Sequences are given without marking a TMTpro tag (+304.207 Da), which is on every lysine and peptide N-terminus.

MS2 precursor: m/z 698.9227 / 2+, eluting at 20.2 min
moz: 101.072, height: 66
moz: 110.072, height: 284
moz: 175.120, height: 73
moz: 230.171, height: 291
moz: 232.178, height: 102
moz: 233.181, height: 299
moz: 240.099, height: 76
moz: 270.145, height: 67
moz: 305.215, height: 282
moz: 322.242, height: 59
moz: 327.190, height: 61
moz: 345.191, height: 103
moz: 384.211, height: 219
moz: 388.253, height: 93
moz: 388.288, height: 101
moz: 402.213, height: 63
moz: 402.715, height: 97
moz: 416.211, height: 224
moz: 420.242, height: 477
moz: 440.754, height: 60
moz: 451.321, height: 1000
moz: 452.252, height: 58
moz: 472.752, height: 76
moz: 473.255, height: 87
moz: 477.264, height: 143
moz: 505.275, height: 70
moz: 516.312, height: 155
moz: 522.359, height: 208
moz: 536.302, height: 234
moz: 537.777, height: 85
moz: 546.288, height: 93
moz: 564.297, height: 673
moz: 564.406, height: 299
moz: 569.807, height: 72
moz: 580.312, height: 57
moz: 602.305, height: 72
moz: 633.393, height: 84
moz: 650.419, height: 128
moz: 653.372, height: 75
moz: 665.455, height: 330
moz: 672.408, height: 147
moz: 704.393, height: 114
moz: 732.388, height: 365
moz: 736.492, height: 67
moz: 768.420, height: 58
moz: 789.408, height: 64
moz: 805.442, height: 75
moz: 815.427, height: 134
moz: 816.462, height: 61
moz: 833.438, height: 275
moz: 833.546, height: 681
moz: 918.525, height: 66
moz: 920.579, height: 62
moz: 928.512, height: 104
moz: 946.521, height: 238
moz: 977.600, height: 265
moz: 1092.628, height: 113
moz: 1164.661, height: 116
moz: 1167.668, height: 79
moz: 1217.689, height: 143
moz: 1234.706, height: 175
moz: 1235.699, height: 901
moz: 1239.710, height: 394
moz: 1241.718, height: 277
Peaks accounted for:
451.321: y(1) +K
564.406: y(2) +L
665.455: y(3) +T
736.492: y(4) +A
833.546: y(5) +P
920.579: y(6) +S
977.600: y(7) +G
420.242: b(1) +D
477.264: b(2) +G
564.297: b(3) +S
732.388: b(5) +PA
833.438: b(6) +T
946.521: b(7) +L
546.288: b(3)-18
815.427: b(6)-18
928.512: b(7)-18
536.302: a(3)
704.393: a(5)
805.442: a(6)
918.525: a(7)
270.145: int. PAT
305.215: intact tag
Rank 1: DGSPATLK (confidence 99%)
PTMs: only the fixed ones
Elemental formula: C49[13C]14H107N11[15N]4O19
Monoisotopic mass: 1395.8219 Da
Bond coverage: 7 of 7
Source protein: Vascular endothelial growth factor receptor 1 (Flt1, P35969)

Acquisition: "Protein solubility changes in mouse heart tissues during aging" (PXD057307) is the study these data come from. The sample under study is from Mus musculus. Conditions of this sample: material: heart tissue; fraction: 31. The proteins had been digested by trypsin. Tandem mass spectra were obtained on Q Exactive HF by means of HCD fragmentation.